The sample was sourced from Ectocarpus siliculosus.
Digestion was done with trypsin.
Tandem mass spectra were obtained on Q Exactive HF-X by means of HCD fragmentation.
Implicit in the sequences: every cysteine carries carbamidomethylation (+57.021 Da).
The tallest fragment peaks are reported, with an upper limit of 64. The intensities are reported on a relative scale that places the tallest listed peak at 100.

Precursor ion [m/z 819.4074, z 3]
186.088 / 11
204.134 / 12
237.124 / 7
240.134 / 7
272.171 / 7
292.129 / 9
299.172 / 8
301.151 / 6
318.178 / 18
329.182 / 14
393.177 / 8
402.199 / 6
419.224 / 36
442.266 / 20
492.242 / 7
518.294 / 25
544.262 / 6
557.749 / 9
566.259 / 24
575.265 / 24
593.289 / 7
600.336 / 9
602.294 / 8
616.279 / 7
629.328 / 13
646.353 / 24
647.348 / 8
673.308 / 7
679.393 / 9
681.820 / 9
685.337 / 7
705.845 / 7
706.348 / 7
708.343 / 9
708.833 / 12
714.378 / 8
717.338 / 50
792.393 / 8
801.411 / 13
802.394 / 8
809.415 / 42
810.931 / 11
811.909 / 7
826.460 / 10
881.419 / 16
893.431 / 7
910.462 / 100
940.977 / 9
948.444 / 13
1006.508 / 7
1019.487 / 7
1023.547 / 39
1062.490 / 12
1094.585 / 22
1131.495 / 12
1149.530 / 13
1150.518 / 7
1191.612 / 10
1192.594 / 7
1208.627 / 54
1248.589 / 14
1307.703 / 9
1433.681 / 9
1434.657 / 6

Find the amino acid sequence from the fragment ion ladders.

Since the precursor at m/z 819.4074 has charge 3+, its neutral mass is 2455.200 Da.

The y series is read from the C-terminus and starts from water plus a proton (19.018):
y2 204.134: +185.116 = perhaps G + K (order unknown)
y3 318.178: +114.044 = N
y4 419.224: +101.046 = T
y5 518.294: +99.070 = V
y6 646.353: +128.059 = Q
y7 809.415: +163.062 = Y
y8 910.462: +101.047 = T
y9 1023.547: +113.085 = L/I
y10 1094.585: +71.038 = A
y11 1208.627: +114.042 = N
y12 1307.703: +99.076 = V
From the last y ion to the intact peptide (MH+): 1148.50 = a stretch of undetermined residues

b series from the N-terminal end, starting value H+ (1.007):
b(n) 329.182: +328.175 = a stretch of undetermined residues
b(n) 442.266: +113.084 = L/I
b(n) 600.336: +158.070 = perhaps A + S, or G + T (order unknown)
b(n) 714.378: +114.042 = N
b(n) 801.411: +87.033 = S
b(n) 948.444: +147.033 = M(+15.99)
b(n) 1062.490: +114.046 = N
b(n) 1149.530: +87.040 = S
b(n) 1248.589: +99.059 = V
b(n) 1433.681: +185.092 = perhaps A + N, or G + Q (order unknown)

Combined: (328.175 Da)L(158.070 Da)NSM[+15.9949]NSVNALTYQVTN(185.116 Da). These steps give only the mass of each gap. Leu and Ile weigh the same, so both are written L.

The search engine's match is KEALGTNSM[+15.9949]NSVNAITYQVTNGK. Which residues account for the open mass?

328.175 Da is KEA, whose residues add up to 328.175.
158.070 Da is GT, whose residues add up to 158.069.
185.116 Da is GK, whose residues add up to 185.116.
Peptide mass: 2455.201 Da (calculated).

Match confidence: 0.99
Matched peaks: 186.09: internal NA, 204.13: y2, 240.13: b2-H2O, 292.13: internal YQ, 299.17: internal NAI, 301.15: y3-NH3, 318.18: y3, 329.18: b3, 393.18: internal TYQ, 402.20: y4-NH3, 419.22: y4, 442.27: b4, 518.29: y5, 566.26: b11-H2O++, 575.27: b11++, 600.34: b6, 616.28: b12-NH3++, 629.33: y6-NH3, 646.35: y6, 673.31: b13-NH3++, 681.82: b13++, 714.38: b7, 717.34: b14++, 792.39: y7-NH3, 801.41: b8, 809.42: y7, 893.43: y8-NH3, 910.46: y8, 948.44: b9, 1023.55: y9, 1062.49: b10, 1094.59: y10, 1149.53: b11, 1191.61: y11-NH3, 1208.63: y11, 1248.59: b12, 1307.70: y12, 1433.68: b14